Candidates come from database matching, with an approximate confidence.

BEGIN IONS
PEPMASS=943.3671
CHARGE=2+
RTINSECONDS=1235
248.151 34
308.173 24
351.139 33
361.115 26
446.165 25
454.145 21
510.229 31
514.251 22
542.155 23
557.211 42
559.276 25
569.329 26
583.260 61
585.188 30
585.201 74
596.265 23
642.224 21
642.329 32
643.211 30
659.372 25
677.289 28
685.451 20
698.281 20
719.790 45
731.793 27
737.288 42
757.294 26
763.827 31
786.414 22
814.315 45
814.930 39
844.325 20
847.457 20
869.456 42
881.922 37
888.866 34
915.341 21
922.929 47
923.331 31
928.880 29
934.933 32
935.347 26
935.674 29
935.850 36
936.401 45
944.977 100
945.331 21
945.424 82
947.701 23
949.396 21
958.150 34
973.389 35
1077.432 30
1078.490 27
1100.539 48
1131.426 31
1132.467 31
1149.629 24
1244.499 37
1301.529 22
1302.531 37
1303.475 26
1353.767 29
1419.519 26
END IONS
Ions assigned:
b3: 361.12
y8-H2O(2+): 557.21
y4: 583.26
b5: 585.20
b6: 642.22
y5: 698.28
y11(2+): 719.79
b7-H2O: 737.29
b8: 915.34
y8: 1131.43
y9: 1244.50
y10: 1301.53
b11: 1303.48
Leading candidate: AEC(+57.02)SHGLC(+57.02)C(+57.02)LDC(+57.02)TFR (confidence 0.99)
Modified residues: carbamidomethylation on C3, carbamidomethylation on C8, carbamidomethylation on C9 and carbamidomethylation on C12
Chemical formula: C74H116N24O26S4
Theoretical neutral mass: 1884.7375 Da
Explained intensity: 22%
Bonds covered: 8 of 14
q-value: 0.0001
Neutral mass: 1884.720 Da
Order taken from the database: A1-C3, C9-L10, C12-R15

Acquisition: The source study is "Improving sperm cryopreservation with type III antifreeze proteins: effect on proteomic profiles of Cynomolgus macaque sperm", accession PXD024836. Sample conditions: organism: Macaca fascicularis; material: sperm. The enzyme used for digestion was trypsin. Data acquired on timsTOF Pro.